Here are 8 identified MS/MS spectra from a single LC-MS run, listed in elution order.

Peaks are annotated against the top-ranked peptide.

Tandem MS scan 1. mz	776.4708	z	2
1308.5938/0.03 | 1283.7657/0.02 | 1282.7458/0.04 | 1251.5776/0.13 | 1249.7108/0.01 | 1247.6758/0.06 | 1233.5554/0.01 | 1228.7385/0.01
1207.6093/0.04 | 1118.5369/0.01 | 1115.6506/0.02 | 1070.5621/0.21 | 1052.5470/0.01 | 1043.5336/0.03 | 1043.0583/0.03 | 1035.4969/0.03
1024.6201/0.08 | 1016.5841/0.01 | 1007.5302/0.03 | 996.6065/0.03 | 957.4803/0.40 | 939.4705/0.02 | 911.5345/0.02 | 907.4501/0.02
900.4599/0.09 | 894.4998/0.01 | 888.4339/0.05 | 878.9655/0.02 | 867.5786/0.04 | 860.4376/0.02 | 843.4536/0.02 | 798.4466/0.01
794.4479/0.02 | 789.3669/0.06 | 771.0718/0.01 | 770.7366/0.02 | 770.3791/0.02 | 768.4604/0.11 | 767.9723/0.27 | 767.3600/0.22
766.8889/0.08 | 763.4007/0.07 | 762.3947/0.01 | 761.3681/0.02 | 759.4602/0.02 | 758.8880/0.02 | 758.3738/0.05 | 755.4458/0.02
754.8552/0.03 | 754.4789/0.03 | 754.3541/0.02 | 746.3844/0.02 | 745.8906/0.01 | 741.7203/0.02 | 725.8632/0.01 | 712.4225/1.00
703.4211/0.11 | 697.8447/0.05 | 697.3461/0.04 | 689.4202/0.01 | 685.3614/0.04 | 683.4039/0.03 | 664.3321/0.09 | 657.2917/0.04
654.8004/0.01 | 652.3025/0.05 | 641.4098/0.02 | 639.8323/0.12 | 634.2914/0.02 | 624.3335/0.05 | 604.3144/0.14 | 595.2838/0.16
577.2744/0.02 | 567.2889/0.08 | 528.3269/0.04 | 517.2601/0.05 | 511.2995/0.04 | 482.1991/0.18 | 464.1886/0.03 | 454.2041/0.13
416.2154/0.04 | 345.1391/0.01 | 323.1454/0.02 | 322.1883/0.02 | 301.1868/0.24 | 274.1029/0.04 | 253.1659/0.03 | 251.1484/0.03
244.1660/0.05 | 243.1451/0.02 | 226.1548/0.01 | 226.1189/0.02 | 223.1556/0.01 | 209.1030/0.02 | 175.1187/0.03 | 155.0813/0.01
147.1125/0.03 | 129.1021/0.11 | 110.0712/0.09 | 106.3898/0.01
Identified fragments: y1-H2O+ at 129.1021; y1+ at 147.1125; b2-NH3+ at 253.1659; y4-NH3+ at 511.2995; y4+ at 528.3269; y5+ at 641.4098; b6+ at 685.3614; b12++ at 703.4211; y6+ at 754.4789; b7+ at 798.4466; y7+ at 867.5786; b8-NH3+ at 894.4998; b8+ at 911.5345; y8+ at 996.6065; b9+ at 1024.6201; b11+ at 1249.7108; y11+ at 1282.7458
Sequences that fit:
* LRTGQEIILPQRK	90%
Theoretical neutral mass: 1550.9257 Da; Share of listed intensity explained: 11%
Another precursor seems to contribute: TGDAHLGHVFTDGPK (2+), giving y2+ at 244.1660; b3+ at 274.1029; y3+ at 301.1868; b4+ at 345.1391; y4+ at 416.2154; b5+ at 482.1991; y5+ at 517.2601; b6+ at 595.2838; b7+ at 652.3025; y6+ at 664.3321; y7+ at 763.4007; b8+ at 789.3669; b9+ at 888.4339; y8+ at 900.4599; y9+ at 957.4803; b10+ at 1035.4969; y10+ at 1070.5621; b12+ at 1251.5776; b13+ at 1308.5938

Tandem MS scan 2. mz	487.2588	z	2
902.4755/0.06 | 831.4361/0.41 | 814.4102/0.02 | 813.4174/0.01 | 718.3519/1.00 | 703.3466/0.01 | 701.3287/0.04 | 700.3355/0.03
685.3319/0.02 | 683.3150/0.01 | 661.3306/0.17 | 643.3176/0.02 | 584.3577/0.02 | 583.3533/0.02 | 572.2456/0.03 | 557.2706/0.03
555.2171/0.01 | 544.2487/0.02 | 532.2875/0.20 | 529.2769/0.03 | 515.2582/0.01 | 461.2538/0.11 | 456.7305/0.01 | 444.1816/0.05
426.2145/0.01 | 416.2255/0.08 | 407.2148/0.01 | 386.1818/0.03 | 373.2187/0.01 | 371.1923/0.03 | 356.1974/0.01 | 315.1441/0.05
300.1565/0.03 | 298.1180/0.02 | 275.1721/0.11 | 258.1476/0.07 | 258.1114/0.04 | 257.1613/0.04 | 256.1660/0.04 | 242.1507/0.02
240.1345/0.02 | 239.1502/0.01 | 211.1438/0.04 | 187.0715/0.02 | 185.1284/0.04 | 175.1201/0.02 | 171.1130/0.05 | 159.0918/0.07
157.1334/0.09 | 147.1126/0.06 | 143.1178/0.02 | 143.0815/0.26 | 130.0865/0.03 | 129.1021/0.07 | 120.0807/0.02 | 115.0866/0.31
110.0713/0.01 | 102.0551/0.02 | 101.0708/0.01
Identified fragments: imm Q at 101.0708; imm E at 102.0551; a2+ at 115.0866; y1-H2O+ at 129.1021; y1-NH3+ at 130.0865; b2+ at 143.0815; int LG-CO at 143.1178; y1+ at 147.1126; int AL-CO at 157.1334; imm W at 159.0918; int LG at 171.1130; int AL at 185.1284; int GE at 187.0715; int ALG at 242.1507; b3+ at 256.1660; y2-H2O+ at 257.1613; y2-NH3+ at 258.1476; y2+ at 275.1721; int LGE at 300.1565; int WQ at 315.1441; int ALGE at 371.1923; int AWQ at 386.1818; y7-H2O++ at 407.2148; y7++ at 416.2255; y3+ at 461.2538; y4-NH3+ at 515.2582; y4+ at 532.2875; y5-H2O+ at 643.3176; y5+ at 661.3306; y6-H2O+ at 700.3355; y6-NH3+ at 701.3287; y6+ at 718.3519; y7-NH3+ at 814.4102; y7+ at 831.4361; y8+ at 902.4755
Sequences that fit:
* AALGEAWQK	99%
Theoretical neutral mass: 972.5029 Da; Share of listed intensity explained: 89%

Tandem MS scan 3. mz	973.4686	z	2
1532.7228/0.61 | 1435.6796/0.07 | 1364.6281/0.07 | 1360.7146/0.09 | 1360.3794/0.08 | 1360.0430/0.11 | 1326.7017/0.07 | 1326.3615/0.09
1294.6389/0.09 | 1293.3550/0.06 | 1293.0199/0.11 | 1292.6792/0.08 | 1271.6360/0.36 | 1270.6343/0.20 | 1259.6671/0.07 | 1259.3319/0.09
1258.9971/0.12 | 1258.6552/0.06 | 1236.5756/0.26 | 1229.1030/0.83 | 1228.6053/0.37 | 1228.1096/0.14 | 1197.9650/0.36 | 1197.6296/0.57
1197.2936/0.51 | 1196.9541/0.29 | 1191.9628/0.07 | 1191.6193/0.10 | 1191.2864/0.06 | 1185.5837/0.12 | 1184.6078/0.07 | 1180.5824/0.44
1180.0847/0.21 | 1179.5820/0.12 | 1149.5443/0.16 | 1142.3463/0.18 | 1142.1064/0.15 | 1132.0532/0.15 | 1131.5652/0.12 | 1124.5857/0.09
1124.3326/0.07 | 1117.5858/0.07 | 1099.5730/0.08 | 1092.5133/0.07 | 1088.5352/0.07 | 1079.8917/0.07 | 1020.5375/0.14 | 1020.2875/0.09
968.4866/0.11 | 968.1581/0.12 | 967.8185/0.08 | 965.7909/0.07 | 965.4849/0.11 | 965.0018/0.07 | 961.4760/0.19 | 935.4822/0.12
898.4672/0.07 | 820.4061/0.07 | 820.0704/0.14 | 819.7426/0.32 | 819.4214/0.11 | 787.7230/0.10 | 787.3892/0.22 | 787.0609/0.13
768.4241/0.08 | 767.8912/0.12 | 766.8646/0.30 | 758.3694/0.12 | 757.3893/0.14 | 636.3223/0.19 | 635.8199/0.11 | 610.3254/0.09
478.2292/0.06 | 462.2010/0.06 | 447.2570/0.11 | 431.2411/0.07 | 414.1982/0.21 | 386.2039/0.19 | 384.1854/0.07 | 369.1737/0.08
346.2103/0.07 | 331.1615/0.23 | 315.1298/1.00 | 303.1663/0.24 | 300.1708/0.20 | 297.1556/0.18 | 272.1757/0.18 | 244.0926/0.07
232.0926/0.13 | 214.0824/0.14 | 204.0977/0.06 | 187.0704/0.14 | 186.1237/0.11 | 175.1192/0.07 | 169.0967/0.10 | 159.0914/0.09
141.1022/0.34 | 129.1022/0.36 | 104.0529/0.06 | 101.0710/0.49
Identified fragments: imm Q at 101.0710; imm M at 104.0529; y1-H2O+ at 129.1022; b2+ at 187.0704; int PAQ at 297.1556; b3+ at 315.1298; y4+ at 346.2103; int PAQS at 384.1854; a4+ at 386.2039; b4+ at 414.1982; y5+ at 447.2570; y6+ at 610.3254; y7+ at 757.3893; y15++ at 766.8646; y9+ at 961.4760; y10+ at 1092.5133; y11+ at 1149.5443; y12+ at 1236.5756; y13+ at 1364.6281; y14+ at 1435.6796; y15+ at 1532.7228
Sequences that fit:
* ADQVPAQSGMGFFYTGAAK	90%
Theoretical neutral mass: 1944.9040 Da; Share of listed intensity explained: 29%

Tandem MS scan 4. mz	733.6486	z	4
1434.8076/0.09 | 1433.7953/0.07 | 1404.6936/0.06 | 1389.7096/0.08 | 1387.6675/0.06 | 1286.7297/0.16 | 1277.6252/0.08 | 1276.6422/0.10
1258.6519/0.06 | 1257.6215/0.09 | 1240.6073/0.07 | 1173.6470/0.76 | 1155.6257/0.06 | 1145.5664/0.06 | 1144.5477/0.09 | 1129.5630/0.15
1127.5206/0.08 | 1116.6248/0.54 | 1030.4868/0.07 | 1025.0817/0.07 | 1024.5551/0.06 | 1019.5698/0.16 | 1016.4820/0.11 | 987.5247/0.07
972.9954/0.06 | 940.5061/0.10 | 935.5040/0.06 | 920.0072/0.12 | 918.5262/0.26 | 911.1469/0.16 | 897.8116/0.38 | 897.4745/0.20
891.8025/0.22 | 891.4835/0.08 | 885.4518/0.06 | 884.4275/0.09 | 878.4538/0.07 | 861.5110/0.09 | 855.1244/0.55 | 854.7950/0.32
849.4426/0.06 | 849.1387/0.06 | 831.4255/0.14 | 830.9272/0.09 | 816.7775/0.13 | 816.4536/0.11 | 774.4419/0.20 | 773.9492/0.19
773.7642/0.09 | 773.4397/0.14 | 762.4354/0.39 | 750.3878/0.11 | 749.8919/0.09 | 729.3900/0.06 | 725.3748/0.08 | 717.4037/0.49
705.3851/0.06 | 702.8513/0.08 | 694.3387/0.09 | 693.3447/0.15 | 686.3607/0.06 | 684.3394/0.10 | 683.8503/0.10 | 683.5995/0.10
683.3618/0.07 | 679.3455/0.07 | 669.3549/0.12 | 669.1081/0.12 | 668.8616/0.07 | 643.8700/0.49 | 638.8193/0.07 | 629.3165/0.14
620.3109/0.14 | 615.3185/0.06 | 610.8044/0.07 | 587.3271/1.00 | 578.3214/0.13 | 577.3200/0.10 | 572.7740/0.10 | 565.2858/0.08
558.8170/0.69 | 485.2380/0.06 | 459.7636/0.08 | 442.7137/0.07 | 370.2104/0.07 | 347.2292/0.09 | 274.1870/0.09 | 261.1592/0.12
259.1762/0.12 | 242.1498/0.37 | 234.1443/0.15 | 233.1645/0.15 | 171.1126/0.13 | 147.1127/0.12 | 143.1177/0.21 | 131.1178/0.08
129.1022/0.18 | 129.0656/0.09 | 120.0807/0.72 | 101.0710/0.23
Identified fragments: a2+ at 101.0710; imm F at 120.0807; b2+ at 129.0656; y1-H2O+ at 129.1022; int GL-CO at 143.1177; y1+ at 147.1127; int GL at 171.1126; int FL-CO at 233.1645; y2+ at 234.1443; b3+ at 242.1498; int FL at 261.1592; y3+ at 347.2292; b4+ at 370.2104; b8++ at 442.7137; y9++ at 459.7636; b5+ at 485.2380; y11++ at 558.8170; y5+ at 577.3200; y12-H2O++ at 578.3214; y12++ at 587.3271; b12-H2O++ at 610.8044; y13++ at 643.8700; b13-H2O++ at 684.3394; b13++ at 693.3447; y14++ at 717.4037; precursor-NH3++++ at 729.3900; b14++ at 749.8919; b14++ iso1 at 750.3878; y7+ at 762.4354; y22+++ at 773.4397; y15++ at 773.9492; y23+++ at 816.4536; y24+++ at 854.7950; y24+++ iso1 at 855.1244; y8+ at 861.5110; b8+ at 884.4275; y25+++ at 897.4745; y25+++ iso1 at 897.8116; y9+ at 918.5262; y10+ at 1019.5698; y11+ at 1116.6248; y12-H2O+ at 1155.6257; y12+ at 1173.6470; y13+ at 1286.7297; y14+ at 1433.7953; y14+ iso1 at 1434.8076
Sequences that fit:
* AGLQDENRPIGSFLFLGPTGVGKTELSK	99%
Theoretical neutral mass: 2930.5502 Da; Share of listed intensity explained: 69%

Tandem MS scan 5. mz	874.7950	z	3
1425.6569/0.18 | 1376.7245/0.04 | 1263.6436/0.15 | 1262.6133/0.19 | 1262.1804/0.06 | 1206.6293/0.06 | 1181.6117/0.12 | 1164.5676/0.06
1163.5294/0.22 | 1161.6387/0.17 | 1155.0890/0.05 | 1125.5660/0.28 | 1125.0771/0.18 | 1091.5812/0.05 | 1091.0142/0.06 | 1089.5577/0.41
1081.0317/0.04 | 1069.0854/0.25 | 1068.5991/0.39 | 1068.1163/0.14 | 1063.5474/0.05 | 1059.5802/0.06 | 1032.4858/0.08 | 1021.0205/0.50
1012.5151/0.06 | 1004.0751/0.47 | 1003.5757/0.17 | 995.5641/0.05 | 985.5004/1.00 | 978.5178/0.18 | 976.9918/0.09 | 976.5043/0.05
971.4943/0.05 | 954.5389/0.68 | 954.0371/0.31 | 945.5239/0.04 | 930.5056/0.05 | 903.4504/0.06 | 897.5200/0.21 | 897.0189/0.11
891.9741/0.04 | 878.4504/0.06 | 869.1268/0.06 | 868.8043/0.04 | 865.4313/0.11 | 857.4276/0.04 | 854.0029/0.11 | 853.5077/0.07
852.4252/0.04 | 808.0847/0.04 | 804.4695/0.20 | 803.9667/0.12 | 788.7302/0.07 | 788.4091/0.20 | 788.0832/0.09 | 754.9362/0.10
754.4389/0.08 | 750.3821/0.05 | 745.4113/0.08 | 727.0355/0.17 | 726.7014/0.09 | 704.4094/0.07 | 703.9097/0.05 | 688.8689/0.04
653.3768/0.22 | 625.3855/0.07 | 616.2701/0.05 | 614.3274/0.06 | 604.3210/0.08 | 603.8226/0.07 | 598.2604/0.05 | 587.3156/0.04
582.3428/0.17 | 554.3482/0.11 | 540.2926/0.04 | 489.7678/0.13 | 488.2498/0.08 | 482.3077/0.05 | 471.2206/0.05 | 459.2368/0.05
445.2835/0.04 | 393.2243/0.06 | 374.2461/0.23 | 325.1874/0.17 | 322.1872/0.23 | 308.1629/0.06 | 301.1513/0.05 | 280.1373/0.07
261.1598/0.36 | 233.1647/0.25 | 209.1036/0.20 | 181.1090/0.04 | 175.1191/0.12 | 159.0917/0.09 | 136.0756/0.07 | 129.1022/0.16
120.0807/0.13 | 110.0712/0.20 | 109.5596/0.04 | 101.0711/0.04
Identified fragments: imm H at 110.0712; imm F at 120.0807; imm Y at 136.0756; imm W at 159.0917; y1+ at 175.1191; a2+ at 233.1647; b2+ at 261.1598; y2+ at 322.1872; b3+ at 374.2461; int LAHA at 393.2243; b4+ at 445.2835; y7++ at 489.7678; a5+ at 554.3482; b5+ at 582.3428; y9++ at 603.8226; y9++ iso1 at 604.3210; a6+ at 625.3855; b6+ at 653.3768; y19+++ at 750.3821; precursor-NH3+++ at 869.1268; y16-H2O++ at 976.5043; y16-NH3++ at 976.9918; y7+ at 978.5178; y16++ at 985.5004; y17-NH3++ at 1012.5151; y17++ at 1021.0205; y18-NH3++ at 1081.0317; y18++ at 1089.5577; y19++ at 1125.0771; y20++ at 1181.6117; y9+ at 1206.6293
Sequences that fit:
* FILAHAPAVFAYDLDGRWKEFR	90%
Theoretical neutral mass: 2621.3543 Da; Share of listed intensity explained: 41%

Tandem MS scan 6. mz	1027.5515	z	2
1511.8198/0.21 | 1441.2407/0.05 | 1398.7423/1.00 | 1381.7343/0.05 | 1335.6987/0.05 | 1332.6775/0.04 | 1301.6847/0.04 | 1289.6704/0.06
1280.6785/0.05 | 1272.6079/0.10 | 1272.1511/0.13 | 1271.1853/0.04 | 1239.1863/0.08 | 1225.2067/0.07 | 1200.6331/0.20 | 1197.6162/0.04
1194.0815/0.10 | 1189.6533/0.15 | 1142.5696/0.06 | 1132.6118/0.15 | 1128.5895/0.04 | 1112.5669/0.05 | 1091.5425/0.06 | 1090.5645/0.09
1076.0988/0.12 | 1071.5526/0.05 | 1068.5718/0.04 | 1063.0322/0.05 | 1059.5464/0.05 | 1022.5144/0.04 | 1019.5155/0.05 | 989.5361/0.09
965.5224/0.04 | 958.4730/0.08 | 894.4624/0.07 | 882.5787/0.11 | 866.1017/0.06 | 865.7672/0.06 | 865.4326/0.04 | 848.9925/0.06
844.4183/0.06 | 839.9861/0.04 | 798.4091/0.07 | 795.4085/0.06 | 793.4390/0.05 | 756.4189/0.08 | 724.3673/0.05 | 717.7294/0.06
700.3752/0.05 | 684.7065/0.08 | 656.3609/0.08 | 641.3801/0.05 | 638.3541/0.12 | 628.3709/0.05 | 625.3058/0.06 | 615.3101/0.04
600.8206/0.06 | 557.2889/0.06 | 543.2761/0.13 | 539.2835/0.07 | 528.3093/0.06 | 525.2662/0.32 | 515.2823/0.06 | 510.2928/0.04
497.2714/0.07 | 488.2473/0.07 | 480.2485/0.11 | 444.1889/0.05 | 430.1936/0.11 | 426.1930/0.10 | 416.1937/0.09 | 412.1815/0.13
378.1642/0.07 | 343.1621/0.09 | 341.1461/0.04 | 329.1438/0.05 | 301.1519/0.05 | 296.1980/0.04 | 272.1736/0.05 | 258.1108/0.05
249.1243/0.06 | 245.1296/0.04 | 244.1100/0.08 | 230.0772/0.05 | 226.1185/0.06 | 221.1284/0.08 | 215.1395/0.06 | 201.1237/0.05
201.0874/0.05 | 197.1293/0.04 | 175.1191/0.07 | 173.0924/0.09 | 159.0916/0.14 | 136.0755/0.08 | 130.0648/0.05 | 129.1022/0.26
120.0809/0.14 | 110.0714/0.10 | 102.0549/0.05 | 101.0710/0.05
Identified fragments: imm Q at 101.0710; imm E at 102.0549; imm F at 120.0809; y1+ at 175.1191; b3+ at 230.0772; a4+ at 301.1519; b4+ at 329.1438; int NPE at 341.1461; b5-H2O+ at 412.1815; b5+ at 430.1936; a6+ at 515.2823; b6-H2O+ at 525.2662; b6+ at 543.2761; y10++ at 600.8206; b7-H2O+ at 638.3541; b7+ at 656.3609; y13++ at 756.4189; y8+ at 989.5361; y10+ at 1200.6331; y11+ at 1301.6847; y12+ at 1398.7423; y13+ at 1511.8198
Sequences that fit:
* GGDVTILPTPNPEQLSLFR	99%
Theoretical neutral mass: 2053.0844 Da; Share of listed intensity explained: 37%

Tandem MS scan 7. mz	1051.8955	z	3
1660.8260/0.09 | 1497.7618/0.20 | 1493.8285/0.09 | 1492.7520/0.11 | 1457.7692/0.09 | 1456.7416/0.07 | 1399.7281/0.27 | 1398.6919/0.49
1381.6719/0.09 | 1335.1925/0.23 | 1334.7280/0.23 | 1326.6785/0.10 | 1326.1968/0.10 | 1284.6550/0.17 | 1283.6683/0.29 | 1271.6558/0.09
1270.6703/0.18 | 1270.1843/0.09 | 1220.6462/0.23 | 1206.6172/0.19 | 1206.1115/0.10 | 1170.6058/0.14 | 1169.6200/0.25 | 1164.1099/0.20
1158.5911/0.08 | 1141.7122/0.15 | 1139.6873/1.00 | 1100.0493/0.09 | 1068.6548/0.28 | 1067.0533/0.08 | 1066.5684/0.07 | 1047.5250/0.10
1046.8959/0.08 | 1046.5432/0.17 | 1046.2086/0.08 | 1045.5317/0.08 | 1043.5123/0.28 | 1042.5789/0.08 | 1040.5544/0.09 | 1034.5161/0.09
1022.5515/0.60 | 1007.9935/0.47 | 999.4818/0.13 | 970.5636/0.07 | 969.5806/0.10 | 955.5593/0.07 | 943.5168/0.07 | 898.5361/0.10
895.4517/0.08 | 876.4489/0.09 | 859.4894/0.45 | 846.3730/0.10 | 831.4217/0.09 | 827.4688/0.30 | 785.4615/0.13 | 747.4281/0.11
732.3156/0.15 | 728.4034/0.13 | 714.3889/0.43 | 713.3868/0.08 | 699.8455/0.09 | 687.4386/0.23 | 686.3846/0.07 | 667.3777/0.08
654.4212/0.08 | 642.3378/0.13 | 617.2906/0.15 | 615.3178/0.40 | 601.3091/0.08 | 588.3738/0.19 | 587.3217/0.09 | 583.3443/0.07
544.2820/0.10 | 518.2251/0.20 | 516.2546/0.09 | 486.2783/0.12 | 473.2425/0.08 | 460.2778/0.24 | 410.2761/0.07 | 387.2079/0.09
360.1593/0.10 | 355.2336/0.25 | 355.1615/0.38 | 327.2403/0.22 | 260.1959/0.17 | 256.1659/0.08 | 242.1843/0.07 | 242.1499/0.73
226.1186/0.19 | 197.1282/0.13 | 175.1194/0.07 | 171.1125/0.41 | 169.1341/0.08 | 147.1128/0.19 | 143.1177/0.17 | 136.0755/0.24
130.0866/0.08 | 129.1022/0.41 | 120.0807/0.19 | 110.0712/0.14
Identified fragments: imm F at 120.0807; y1-H2O+ at 129.1022; y1-NH3+ at 130.0866; imm Y at 136.0755; a2+ at 143.1177; y1+ at 147.1128; b2+ at 171.1125; int PQ at 226.1186; b3+ at 242.1499; y2-H2O+ at 242.1843; int AAL at 256.1659; y2+ at 260.1959; a4+ at 327.2403; int PQE at 355.1615; b4+ at 355.2336; int MEV at 360.1593; int AALM at 387.2079; int KLAP at 410.2761; y4+ at 460.2778; int LMEV at 473.2425; b5+ at 486.2783; int PQEY at 518.2251; a6+ at 587.3217; y5+ at 588.3738; b6+ at 615.3178; int PQEYV at 617.2906; y11++ at 642.3378; y6+ at 687.4386; y12++ at 699.8455; b7+ at 714.3889; int PQEYVD at 732.3156; b14++ at 747.4281; b8+ at 827.4688; y8+ at 859.4894; y15++ at 895.4517; b9+ at 955.5593; y17-NH3++ at 999.4818; y17++ at 1007.9935; y9+ at 1022.5515; y18-H2O++ at 1034.5161; y18++ at 1043.5123; precursor-NH3+++ at 1046.2086; precursor-NH3+++ iso1 at 1046.5432; b19++ at 1066.5684; b10+ at 1068.6548; y19++ at 1100.0493; b11+ at 1139.6873; y20++ at 1164.1099; y10+ at 1169.6200; y21++ at 1220.6462; y22++ at 1270.1843; y11+ at 1283.6683; y23-NH3++ at 1326.1968; y12-NH3+ at 1381.6719; y12+ at 1398.6919; y25++ at 1456.7416; b14+ at 1493.8285; y13+ at 1497.7618; y14+ at 1660.8260
Sequences that fit:
* VAALMEVLKLAPQEYVDNFYGDVKAEIK	99%
Theoretical neutral mass: 3152.6468 Da; Share of listed intensity explained: 74%

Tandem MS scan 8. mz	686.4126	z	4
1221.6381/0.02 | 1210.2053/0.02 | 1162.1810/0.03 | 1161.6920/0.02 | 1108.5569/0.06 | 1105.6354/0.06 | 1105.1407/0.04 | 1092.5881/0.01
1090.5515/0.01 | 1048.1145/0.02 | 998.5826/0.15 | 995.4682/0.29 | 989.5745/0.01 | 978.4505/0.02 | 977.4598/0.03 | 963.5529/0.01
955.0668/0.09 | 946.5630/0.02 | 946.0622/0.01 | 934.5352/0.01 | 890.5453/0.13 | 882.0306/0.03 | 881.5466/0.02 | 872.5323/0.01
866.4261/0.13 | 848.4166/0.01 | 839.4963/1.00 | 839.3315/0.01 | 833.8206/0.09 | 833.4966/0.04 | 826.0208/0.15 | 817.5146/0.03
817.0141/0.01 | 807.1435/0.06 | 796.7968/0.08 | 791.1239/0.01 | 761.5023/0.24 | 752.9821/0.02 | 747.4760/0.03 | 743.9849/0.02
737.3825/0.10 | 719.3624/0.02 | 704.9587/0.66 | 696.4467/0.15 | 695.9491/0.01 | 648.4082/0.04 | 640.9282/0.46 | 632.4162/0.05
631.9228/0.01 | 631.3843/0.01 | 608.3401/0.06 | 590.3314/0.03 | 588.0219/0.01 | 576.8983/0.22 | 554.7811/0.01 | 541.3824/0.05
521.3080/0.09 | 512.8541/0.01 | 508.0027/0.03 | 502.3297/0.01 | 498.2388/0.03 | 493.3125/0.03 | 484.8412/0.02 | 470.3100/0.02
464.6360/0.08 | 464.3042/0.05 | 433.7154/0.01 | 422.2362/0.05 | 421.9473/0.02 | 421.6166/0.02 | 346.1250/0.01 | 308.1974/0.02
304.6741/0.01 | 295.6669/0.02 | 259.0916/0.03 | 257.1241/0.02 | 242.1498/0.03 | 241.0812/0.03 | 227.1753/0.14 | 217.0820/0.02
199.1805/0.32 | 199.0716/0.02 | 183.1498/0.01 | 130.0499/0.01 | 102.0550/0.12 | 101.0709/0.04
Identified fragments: imm Q at 101.0709; imm E at 102.0550; int SE-H2O at 199.0716; a2+ at 199.1805; int SE at 217.0820; b2+ at 227.1753; int EE-H2O at 241.0812; int IQ at 242.1498; int QQ at 257.1241; int EE at 259.0916; int LPP at 308.1974; int SEE at 346.1250; y12+++ at 470.3100; y8++ at 484.8412; y13+++ at 508.0027; int PPLNV at 521.3080; y9++ at 541.3824; y10++ at 576.8983; int PPLNVS at 608.3401; b6-NH3+ at 631.3843; y11-NH3++ at 632.4162; y11++ at 640.9282; b6+ at 648.4082; y12-NH3++ at 696.4467; y12++ at 704.9587; b7+ at 747.4760; y13-NH3++ at 752.9821; y13++ at 761.5023; y21+++ at 807.1435; y14-H2O++ at 817.0141; y14-NH3++ at 817.5146; y14++ at 826.0208; y22+++ at 839.4963; y15-H2O++ at 881.5466; y15-NH3++ at 882.0306; y15++ at 890.5453; y16-H2O++ at 946.0622; y16-NH3++ at 946.5630; y16++ at 955.0668; b9+ at 963.5529; y17-H2O++ at 989.5745; y17++ at 998.5826; y18++ at 1048.1145; b10+ at 1092.5881; y19++ at 1105.1407; b20-H2O++ at 1105.6354; y20++ at 1161.6920; y21++ at 1210.2053; b11+ at 1221.6381
Sequences that fit:
* LLPPLNVSEEEIQQALAIIRRVLK	99%
Theoretical neutral mass: 2741.6167 Da; Share of listed intensity explained: 77%

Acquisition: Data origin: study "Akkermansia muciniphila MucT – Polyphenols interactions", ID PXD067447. The sample was sourced from Akkermansia muciniphila ATCC BAA-835. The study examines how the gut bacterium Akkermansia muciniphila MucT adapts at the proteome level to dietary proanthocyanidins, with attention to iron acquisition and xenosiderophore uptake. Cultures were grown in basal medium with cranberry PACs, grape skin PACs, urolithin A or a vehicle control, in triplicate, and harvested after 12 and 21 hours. Sample details: strain: MucT (ATCC BAA-835); material: cells; medium: basal medium; treatment: vehicle control; time: 21 h. Peptides were produced with trypsin as the protease. Spectra were recorded on Orbitrap Exploris 480 using HCD fragmentation.